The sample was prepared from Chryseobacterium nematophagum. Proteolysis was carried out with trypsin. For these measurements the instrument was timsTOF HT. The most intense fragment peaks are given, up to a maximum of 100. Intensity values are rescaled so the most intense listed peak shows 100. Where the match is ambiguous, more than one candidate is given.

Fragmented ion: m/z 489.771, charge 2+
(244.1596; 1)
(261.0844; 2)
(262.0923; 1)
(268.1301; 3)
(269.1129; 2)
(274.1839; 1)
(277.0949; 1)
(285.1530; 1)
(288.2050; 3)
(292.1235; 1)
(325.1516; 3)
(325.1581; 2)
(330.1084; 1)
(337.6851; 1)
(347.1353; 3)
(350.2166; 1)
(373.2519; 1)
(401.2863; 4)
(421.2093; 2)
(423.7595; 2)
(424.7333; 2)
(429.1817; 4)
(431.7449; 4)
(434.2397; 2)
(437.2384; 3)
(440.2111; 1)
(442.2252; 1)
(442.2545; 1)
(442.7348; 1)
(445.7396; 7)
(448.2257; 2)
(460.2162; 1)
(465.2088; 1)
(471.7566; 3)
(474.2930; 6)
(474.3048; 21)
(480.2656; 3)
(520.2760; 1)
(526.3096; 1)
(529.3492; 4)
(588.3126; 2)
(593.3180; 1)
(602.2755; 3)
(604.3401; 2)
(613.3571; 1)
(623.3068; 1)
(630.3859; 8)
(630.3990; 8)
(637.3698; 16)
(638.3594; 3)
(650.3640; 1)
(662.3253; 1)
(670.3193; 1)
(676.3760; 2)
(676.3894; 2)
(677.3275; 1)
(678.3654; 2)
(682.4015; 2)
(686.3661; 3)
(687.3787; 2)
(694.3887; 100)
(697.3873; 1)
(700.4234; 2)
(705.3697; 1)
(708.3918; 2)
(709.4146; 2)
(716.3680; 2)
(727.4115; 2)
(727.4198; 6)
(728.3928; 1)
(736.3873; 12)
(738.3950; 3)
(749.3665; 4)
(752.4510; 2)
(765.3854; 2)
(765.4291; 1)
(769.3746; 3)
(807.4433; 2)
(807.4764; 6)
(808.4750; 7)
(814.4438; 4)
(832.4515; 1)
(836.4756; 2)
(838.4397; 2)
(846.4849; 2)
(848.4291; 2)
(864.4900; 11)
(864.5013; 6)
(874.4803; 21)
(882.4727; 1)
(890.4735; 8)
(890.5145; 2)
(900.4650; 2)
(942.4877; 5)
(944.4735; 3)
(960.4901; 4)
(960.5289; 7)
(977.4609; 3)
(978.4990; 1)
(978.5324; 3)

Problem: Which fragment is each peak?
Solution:
| m/z | ion |
|---|---|
| 268.1301 | b3-NH3 |
| 274.1839 | y2 |
| 285.1530 | b3 |
| 325.1516 | b4-NH3 |
| 373.2519 | y3 |
| 421.2093 | int(GYTV) |
| 474.3048 | y4 |
| 637.3698 | y5 |
| 676.3760 | y6-H2O |
| 694.3887 | y6 |
| 705.3697 | b7 |
| 807.4764 | y7 |
| 846.4849 | y8-H2O |
| 864.4900 | y8 |
| 978.5324 | parent |

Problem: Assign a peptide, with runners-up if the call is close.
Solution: NGLGYTVVR [0.99]

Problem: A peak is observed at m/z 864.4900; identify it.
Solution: m/z 864.4900 corresponds to y8, i.e. the last 8 residues (GLGYTVVR), charge 1+.

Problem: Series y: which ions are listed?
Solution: y2, y3, y4, y5, y6, y7 and y8.

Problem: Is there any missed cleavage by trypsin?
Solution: No site was missed.